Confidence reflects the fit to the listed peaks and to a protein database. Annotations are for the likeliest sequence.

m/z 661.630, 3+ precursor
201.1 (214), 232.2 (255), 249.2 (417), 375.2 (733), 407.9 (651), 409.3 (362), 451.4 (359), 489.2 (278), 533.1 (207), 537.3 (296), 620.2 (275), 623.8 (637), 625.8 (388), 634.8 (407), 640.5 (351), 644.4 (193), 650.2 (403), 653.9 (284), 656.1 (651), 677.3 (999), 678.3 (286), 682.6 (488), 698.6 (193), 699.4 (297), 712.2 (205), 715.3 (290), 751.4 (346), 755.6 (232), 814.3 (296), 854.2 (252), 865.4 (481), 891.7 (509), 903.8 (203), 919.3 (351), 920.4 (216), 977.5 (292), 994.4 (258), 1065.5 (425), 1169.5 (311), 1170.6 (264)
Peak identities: y2 +GR 232.2, y5 +GAE 489.2, y6 +M 620.2, y7 +G 677.3, y8 +H 814.3, y8^2 407.9, y9^2 +S 451.4, y12^2 +GFY 634.8, b3^2 +DRQ 201.1, b6 +SLD 715.3, b8 +GF 919.3, b10 +YS 1169.5, b11^2 +H 653.9, b12^2 +G 682.6, y7 M+1 678.3, b8 M+1 920.4, b10 M+1 1170.6
Possible peptides:
#1 DRQSLDGFYSHGMGAEGR: very strong
Modifications: none | Formula: C82H123N27O29S | Calculated mass: 1981.8701 Da | Matched intensity: 43% | Bonds covered: 9 of 17 | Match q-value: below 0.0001 | Source protein: A-kinase anchor protein 13 (AKAP13, Q12802) | Residues: 1504-1521 | Precursor neutral mass: 1981.868 Da | Residues the ladder does not order: D1-Q3, S4-D6, G7-F8, G14-E16, G17-R18

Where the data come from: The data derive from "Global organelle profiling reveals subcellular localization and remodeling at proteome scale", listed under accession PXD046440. The study's record names Homo sapiens and Human coronavirus OC43. Sample details: strain: HEK293; material: cells. Proteolysis: trypsin. Instrument: Orbitrap Fusion Lumos, HCD. Fragment tolerance: 0.5 m/z.